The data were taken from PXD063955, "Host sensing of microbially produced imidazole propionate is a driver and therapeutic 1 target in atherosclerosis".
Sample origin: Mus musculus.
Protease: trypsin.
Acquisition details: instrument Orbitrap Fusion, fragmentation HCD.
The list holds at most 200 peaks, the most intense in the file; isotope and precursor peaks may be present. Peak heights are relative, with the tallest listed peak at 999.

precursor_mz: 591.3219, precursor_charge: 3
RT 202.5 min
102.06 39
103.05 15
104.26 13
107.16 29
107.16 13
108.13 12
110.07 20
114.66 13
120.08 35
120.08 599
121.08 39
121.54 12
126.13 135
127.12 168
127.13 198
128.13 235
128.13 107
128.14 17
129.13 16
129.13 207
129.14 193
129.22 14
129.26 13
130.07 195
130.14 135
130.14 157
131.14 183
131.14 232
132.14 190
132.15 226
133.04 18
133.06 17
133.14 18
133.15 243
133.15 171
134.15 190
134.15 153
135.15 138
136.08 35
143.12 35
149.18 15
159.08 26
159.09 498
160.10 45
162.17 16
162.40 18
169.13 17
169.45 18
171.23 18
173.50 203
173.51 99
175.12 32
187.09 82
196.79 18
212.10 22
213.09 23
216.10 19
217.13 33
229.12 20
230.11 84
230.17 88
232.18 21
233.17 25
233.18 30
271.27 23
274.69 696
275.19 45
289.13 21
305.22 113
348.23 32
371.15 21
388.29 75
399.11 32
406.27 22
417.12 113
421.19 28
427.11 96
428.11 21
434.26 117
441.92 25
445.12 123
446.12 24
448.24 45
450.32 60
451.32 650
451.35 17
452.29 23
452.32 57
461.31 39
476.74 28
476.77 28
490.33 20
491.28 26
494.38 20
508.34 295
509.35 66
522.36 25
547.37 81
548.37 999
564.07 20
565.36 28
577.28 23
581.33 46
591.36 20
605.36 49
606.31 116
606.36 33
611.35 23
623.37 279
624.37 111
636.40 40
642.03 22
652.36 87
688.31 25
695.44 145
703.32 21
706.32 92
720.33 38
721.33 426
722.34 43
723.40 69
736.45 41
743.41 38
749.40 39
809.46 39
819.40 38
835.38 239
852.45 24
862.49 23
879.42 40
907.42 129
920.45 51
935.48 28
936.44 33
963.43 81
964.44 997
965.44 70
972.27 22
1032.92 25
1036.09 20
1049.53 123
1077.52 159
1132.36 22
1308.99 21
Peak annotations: y1+ at 451.32 | y2+ at 548.37 | y2++ at 274.69 | y3+ at 695.44 | y3++ at 348.23 | b1+ at 434.26 | b2+ at 491.28 | b3+ at 606.31 | b4+ at 721.33 | b5+ at 907.42 | b6+ at 964.44 | b7+ at 1077.52 | b4-H2O+ at 703.32 | a1+ at 406.27 | a5+ at 879.42 | a6+ at 936.44 | a7+ at 1049.53 | imm E at 102.06 | imm F at 120.08 | imm W at 159.09 | tag ion at 305.22 | tag reporter at 126.13 | tag reporter at 127.12 | tag reporter at 127.13 | tag reporter at 128.13 | tag reporter at 128.13 | tag reporter at 128.14 | tag reporter at 129.13 | tag reporter at 129.13 | tag reporter at 129.14 | tag reporter at 130.14 | tag reporter at 130.14 | tag reporter at 131.14 | tag reporter at 131.14 | tag reporter at 132.14 | tag reporter at 132.15 | tag reporter at 133.14 | tag reporter at 133.15 | tag reporter at 133.15 | tag reporter at 134.15 | tag reporter at 134.15 | tag reporter at 135.15 | imm F isotope at 121.08 | imm W isotope at 160.10 | y2++ isotope at 275.19 | y1+ isotope at 452.32 | b4+ isotope at 722.34 | b6+ isotope at 965.44
What it could be:
1) (tmtpro)-EGDDWGIFPK(tmtpro)	confident, 99%
Mods: a TMTpro tag on the N-terminus and a TMTpro tag on K10
Molecular formula: C70[13C]14H124N14[15N]4O23
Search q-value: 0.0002
Source protein: Peptidyl-prolyl cis-trans isomerase D (Ppid, Q9CR16)
Residues: 186-195
Taxon: Mus musculus